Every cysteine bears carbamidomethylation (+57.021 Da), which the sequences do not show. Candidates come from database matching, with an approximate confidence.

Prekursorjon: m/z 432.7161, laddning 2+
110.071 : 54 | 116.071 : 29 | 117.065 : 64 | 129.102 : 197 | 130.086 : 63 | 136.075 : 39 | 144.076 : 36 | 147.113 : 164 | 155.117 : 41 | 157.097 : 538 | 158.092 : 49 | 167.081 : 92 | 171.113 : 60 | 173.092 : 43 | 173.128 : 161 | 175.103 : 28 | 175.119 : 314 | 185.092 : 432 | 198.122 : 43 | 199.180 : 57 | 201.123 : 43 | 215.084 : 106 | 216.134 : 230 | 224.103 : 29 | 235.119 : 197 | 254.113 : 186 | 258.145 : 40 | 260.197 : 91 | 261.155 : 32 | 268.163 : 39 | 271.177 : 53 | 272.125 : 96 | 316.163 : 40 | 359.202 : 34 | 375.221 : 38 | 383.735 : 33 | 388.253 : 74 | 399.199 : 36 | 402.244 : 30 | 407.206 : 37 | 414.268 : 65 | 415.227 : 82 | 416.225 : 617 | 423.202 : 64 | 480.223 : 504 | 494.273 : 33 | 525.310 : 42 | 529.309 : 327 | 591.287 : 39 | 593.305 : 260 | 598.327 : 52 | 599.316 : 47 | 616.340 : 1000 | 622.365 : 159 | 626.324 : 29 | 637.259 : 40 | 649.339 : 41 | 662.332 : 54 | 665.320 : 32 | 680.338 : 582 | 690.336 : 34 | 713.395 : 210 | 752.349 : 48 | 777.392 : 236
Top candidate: SPSLGTM[+15.9949]R
Chance of being right: 99%
Modifications: oxidation on M7; Formula: C34H61N11O13S; Share of listed intensity explained: 66%; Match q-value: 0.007; Order not shown by the fragments: T6-M7
Annotated peaks:
y1 +R	175.119
y3 +TM[+15.9949]	423.202
y4 +G	480.223
y5 +L	593.305
y6 +S	680.338
y7 +P	777.392
b2 +SP	185.092
b3 +S	272.125
y1-17	158.092
y3-64	359.202
y4-64	416.225
y5-64	529.309
y6-64	616.340
y6-18	662.332
y7-64	713.395
b2-18	167.081
b3-18	254.113
a2	157.097
internal SLG	258.145

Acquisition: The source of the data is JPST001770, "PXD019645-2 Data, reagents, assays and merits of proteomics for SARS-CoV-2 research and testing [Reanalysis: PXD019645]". Protease for the digest: trypsin. Instrument of acquisition: Orbitrap Fusion Lumos.